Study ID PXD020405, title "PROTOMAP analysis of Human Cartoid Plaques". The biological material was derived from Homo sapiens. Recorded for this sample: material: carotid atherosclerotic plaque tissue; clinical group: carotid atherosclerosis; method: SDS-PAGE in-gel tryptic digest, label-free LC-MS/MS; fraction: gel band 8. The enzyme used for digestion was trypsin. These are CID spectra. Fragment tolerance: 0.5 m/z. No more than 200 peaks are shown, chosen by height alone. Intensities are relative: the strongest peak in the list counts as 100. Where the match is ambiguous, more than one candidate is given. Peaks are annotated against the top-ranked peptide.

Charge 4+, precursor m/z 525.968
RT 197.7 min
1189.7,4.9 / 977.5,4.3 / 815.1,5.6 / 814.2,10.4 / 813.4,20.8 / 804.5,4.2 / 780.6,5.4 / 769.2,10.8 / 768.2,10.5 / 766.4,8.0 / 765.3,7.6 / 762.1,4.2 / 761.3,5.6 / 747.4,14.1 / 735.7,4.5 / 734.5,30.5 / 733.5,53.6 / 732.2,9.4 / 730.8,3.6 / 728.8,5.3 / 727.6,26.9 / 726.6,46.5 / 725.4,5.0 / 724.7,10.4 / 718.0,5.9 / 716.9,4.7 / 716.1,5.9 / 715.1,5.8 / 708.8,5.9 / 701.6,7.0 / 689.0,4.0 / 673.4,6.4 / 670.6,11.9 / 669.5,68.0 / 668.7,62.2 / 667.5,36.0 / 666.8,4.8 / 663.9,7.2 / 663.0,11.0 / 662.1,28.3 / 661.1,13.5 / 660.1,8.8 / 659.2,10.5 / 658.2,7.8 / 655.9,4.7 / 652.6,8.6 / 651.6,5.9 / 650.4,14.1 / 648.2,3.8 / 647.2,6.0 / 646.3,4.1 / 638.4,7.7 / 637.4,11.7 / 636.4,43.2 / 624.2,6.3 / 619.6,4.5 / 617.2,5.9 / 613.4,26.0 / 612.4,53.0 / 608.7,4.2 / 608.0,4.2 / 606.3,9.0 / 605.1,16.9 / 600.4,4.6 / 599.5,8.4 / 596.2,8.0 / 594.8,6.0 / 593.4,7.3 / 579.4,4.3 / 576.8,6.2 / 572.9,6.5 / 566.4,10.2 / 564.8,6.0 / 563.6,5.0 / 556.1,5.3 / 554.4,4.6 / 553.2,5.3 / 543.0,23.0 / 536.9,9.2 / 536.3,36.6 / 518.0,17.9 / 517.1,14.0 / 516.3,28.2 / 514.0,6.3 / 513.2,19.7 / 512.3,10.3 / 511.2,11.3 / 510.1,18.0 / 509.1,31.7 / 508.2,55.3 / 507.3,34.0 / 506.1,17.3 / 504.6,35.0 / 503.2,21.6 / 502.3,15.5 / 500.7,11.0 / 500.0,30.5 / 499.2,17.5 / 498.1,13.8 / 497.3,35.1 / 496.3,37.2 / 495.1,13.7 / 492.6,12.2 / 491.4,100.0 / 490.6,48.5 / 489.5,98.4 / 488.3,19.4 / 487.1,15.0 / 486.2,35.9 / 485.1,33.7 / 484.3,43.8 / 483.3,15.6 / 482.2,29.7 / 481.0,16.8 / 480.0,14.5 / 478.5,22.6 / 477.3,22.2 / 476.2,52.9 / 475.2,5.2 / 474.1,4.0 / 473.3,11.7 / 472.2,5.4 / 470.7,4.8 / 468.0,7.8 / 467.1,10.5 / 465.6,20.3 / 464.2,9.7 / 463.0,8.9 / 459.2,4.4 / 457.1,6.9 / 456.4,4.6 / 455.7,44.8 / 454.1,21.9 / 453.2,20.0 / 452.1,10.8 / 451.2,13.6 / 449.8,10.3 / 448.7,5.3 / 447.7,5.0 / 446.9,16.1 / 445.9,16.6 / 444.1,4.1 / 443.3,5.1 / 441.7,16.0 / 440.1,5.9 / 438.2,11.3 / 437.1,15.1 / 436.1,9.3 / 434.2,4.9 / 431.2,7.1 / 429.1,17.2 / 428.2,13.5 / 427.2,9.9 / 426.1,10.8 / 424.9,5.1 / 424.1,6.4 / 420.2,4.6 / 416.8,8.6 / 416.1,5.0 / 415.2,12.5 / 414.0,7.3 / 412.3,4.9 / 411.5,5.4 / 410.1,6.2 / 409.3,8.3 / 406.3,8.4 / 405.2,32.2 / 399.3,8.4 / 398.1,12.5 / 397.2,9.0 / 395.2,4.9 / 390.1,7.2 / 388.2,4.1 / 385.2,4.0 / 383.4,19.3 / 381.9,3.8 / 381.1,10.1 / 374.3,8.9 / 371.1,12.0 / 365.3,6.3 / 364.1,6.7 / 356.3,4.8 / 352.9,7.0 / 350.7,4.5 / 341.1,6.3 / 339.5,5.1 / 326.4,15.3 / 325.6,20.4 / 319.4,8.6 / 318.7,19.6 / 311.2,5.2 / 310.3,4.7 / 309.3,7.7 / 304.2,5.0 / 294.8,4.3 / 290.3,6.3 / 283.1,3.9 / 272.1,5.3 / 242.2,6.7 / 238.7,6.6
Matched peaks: b5+ = 476.2; b5+ isotope = 477.3; y4+ = 489.5; b9++ = 491.4; y8++ = 496.3; b6+ = 636.4; b6+ isotope = 637.4; y11++ = 669.5; y12++ = 733.5; y6+ or b7-NH3+ = 747.4; y13++ = 813.4
Peptide matches:
* [Acetyl]-MASGSC[Carbamidomethyl]QGC[Carbamidomethyl]EEDEETLKK (confidence 90%)
Modifications: acetylation on the N-terminus, carbamidomethylation on C6 and carbamidomethylation on C9; Molecular formula: C81H133N23O36S3; Calculated monoisotopic mass: 2099.8446 Da; Share of listed intensity explained: 18%; Cleavages seen: 6 of 17; Protein match: Leucine-rich repeat serine/threonine-protein kinase 2 (LRRK2, Q5S007); Neutral mass: 2099.843 Da; Order not shown by the fragments: M1-S5, G8-C9, E11-E14, T15-K18